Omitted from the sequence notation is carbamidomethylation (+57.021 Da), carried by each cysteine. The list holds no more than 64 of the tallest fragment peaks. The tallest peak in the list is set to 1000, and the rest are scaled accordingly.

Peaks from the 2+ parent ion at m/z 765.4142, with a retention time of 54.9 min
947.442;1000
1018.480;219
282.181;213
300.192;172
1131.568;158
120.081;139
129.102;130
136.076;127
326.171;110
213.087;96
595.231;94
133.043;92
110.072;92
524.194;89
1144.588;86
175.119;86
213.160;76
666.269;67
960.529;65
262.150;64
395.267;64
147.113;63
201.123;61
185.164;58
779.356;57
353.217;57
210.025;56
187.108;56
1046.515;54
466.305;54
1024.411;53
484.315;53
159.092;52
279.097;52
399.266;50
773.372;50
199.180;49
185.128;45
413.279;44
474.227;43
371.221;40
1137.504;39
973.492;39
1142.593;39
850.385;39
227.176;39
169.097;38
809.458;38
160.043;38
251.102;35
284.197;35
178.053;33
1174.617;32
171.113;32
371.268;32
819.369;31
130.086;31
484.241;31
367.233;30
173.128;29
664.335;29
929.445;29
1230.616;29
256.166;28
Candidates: {"VSLVLAPALAACGCK": "99%"}
PTMs: only the fixed ones; Elemental formula: C66H116N18O19S2; Theoretical neutral mass: 1528.8106 Da; Intensity explained: 60%; Backbone bonds with an ion: 11 of 14; Protein: Thymidine phosphorylase (TYMP, P19971); Protein positions: 125-139; Organism: Homo sapiens; Precursor neutral mass: 1528.814 Da; Stretches of unproven order: V1-S2, C12-C14
Marked peaks: 947.44: y9, 1018.48: y10, 282.18: b3-H2O, 300.19: b3, 1131.57: y11, 129.10: y1-H2O, 595.23: y5, 133.04: C(cam) immonium, 524.19: y4, 213.16: internal-LV, 666.27: y6, 147.11: y1, 201.12: internal-SL, 185.16: internal-LV-CO, 779.36: y7, 353.22: internal-LAPA, 187.11: b2, 399.27: b4, 185.13: internal-LA, 474.23: y9 2+, 850.39: y8, 169.10: b2-H2O, 284.20: internal-VLA, 371.27: a4, 130.09: y1-NH3, 173.13: internal-SL-CO, 1230.62: y12, 256.17: internal-ALA

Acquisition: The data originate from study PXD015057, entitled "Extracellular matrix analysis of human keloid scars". Source organism: Homo sapiens. Conditions of this sample: material: dermis (de-epithelialized skin); extract: 0.5 M sodium chloride (loosely bound ECM fraction). Digestion of the proteins employed trypsin. Acquisition was done on Q Exactive.